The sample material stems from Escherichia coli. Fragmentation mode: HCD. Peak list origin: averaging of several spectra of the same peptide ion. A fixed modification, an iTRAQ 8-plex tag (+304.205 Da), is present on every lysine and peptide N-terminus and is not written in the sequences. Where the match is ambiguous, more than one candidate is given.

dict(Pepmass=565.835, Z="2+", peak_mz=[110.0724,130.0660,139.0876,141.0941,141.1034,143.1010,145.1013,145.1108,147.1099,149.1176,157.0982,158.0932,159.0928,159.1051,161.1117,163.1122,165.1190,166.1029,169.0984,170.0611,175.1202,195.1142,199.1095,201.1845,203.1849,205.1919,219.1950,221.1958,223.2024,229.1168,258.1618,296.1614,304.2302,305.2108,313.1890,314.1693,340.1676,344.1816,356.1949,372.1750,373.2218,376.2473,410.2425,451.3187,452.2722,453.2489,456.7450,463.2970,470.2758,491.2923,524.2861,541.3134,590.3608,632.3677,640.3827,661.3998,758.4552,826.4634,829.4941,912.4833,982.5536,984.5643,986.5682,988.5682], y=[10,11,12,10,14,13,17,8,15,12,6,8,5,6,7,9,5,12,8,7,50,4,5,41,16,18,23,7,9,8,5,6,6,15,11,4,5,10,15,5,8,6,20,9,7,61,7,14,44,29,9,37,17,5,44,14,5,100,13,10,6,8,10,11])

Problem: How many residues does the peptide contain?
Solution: 7 residues.

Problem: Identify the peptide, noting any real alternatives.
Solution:
- WVAPPTR | 99%

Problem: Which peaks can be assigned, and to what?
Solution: y1 +R (175.1202) | y3 +PT (373.2218) | y4 +P (470.2758) | y5 +A (541.3134) | y6 +V (640.3827) | b1 +W (491.2923) | b2 +V (590.3608) | b3 +A (661.3998) | b4 +P (758.4552) | y1-NH3 (158.0932) | y2-H2O (258.1618) | y3-NH3 (356.1949) | y4-NH3 (453.2489) | y5-NH3 (524.2861) | a1 (463.2970) | internal-PPT (296.1614) | imm. W (159.0928) | tag ion (305.2108)

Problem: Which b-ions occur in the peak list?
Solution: b1, b2, b3 and b4.

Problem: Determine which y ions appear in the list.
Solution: y1, y3, y4, y5 and y6.

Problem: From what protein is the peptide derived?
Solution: Aconitate hydratase B (acnB, P36683), residues 736 to 742.

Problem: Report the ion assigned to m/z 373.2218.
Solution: m/z 373.2218 is labelled y3, which refers to the last 3 residues (PTR), charge 1+.